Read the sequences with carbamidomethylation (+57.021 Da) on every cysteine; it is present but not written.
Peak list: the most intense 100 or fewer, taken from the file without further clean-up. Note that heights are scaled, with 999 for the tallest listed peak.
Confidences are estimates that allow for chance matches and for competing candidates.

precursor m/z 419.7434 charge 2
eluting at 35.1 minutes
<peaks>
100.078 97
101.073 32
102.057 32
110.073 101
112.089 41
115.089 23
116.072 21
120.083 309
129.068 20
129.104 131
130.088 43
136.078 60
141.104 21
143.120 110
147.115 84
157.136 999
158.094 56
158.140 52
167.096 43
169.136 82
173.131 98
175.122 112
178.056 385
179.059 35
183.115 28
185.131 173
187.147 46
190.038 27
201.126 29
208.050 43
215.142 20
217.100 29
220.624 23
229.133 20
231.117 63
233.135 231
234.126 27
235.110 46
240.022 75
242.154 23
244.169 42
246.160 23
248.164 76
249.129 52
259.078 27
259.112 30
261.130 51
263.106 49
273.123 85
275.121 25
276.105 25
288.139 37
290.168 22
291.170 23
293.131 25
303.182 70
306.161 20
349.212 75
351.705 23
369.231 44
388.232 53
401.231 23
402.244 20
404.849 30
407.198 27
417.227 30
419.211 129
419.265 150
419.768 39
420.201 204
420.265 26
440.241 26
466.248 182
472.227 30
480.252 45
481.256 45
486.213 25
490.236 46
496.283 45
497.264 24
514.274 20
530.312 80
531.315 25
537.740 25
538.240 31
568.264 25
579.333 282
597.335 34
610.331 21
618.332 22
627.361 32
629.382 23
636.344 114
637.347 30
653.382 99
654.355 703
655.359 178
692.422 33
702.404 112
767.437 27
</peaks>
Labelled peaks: 147.115 [y1 +K] | 248.164 [y2 +T] | 349.212 [y3 +T] | 496.283 [y4 +F] | 597.335 [y5 +T] | 654.355 [y6 +G] | 767.437 [y7 +I] | 185.131 [b2 +AI] | 242.154 [b3 +G] | 129.104 [y1-H2O] | 130.088 [y1-NH3] | 290.168 [y5-H2O++] | 636.344 [y6-H2O] | 157.136 [a2] | 407.198 [internal GTFT] | 120.083 [imm. F] | 158.140 [a2 isotope] | 637.347 [y6-H2O isotope] | 655.359 [y6 isotope]
Proposed sequence: AIGTFTTK
Estimated confidence: confident, 99%
Calculated mass: 837.4596 Da
Precursor mass error: +15.0 ppm
Explained intensity: 40%
Protein match: PTS glucose transporter subunit IIA (RAK27_01580, A0AAW9JYC2)
Position in protein: 168-175
Organism: Carnobacterium maltaromaticum
Observed mass: 837.472 Da
Residues whose order the peaks leave open: none

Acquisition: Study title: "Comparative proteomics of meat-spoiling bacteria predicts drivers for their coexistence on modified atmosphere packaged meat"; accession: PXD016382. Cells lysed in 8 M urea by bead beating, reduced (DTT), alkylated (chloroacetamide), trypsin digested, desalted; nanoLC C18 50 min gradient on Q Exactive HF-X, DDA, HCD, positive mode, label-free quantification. The protease here was trypsin. Fragmentation was carried out by HCD, with Q Exactive HF-X as the instrument.